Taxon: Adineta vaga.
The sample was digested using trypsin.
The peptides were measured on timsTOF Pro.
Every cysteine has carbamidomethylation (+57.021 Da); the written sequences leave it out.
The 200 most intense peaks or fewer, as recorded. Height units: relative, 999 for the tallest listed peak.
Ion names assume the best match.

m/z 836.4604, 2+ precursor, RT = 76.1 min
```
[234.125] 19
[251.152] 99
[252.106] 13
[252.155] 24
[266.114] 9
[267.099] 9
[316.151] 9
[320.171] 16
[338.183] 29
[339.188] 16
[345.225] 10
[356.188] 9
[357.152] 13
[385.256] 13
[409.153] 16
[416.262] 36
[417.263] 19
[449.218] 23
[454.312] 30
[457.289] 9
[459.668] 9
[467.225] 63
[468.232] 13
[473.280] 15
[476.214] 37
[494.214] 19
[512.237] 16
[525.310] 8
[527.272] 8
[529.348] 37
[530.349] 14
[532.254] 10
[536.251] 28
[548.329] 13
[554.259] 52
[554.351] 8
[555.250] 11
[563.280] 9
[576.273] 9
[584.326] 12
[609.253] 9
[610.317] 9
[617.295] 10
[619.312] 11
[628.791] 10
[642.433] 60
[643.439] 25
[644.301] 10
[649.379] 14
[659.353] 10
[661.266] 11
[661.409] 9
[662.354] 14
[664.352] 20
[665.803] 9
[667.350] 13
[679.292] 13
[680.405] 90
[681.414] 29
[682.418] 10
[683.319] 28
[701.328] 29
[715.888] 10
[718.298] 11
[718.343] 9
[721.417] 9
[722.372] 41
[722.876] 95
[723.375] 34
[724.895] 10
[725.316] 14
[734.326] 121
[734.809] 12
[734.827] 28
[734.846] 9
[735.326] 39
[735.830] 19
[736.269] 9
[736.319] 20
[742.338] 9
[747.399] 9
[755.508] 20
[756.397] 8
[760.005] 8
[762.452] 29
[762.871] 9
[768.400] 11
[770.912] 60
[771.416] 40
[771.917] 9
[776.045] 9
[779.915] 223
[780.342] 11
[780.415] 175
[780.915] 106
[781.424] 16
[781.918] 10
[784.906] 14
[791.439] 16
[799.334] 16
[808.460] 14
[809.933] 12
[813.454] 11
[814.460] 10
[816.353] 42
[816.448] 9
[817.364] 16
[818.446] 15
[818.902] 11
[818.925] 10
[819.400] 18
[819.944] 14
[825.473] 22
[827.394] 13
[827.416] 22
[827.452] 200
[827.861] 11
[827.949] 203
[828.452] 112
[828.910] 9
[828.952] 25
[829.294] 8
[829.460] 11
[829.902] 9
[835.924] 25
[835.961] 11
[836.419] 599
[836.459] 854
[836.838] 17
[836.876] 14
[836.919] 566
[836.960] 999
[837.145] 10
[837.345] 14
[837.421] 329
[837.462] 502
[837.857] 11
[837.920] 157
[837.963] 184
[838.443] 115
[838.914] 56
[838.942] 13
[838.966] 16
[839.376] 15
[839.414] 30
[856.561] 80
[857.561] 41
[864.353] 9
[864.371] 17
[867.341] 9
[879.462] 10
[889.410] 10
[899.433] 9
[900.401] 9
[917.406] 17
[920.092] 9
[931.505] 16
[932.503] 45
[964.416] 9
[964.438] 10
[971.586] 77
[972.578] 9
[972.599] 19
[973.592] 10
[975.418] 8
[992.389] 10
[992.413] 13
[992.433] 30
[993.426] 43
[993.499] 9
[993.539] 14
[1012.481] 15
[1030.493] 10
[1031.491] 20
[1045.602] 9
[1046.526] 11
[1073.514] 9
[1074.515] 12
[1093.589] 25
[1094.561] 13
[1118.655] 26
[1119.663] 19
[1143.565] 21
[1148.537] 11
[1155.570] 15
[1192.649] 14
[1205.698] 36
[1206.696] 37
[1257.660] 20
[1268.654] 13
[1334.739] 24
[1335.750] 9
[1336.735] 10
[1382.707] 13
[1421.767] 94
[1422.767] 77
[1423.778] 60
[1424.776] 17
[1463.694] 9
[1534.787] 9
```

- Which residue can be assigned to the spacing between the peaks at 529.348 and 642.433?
  Observed 113.085, residue mass 113.084, matched to leucine or isoleucine (L/I).

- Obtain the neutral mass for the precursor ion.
  Neutral mass: 1670.906 Da; formula: (m/z − 1.00728) × 2.

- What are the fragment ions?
    345.225 y3
  416.262 y4
  529.348 y5
  642.433 y6
  755.508 y7
  856.561 y8
  971.586 y9
  1118.655 y10
  1205.698 y11
  1334.739 y12
  1421.767 y13
  779.915 y14++
  251.152 b2
  338.183 b3
  467.225 b4
  554.259 b5
  701.328 b6
  816.353 b7
  917.406 b8
  1030.493 b9
  1143.565 b10
  664.352 b12++
  659.353 y12-NH3++
  770.912 y14-H2O++
  320.171 b3-H2O
  449.218 b4-H2O
  536.251 b5-H2O
  683.319 b6-H2O
  1012.481 b9-H2O
  563.280 b10-H2O++
  889.410 a8
  827.452 p-H2O++
  836.459 p++
  252.155 b2 iso1
  417.263 y4 iso1
  468.232 b4 iso1
  530.349 y5 iso1
  643.439 y6 iso1
  771.416 y14-H2O++ iso1
  771.917 y14-H2O++ iso2
  780.415 y14++ iso1
  780.915 y14++ iso2
  781.424 y14++ iso3
  817.364 b7 iso1
  827.949 p-H2O++ iso1
  828.452 p-H2O++ iso2
  828.952 p-H2O++ iso3
  857.561 y8 iso1
  1119.663 y10 iso1
  1206.696 y11 iso1
  1335.750 y12 iso1
  1422.767 y13 iso1
  1423.778 y13 iso2
  1424.776 y13 iso3

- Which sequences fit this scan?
  IHSESFDTILLAIGR [0.99]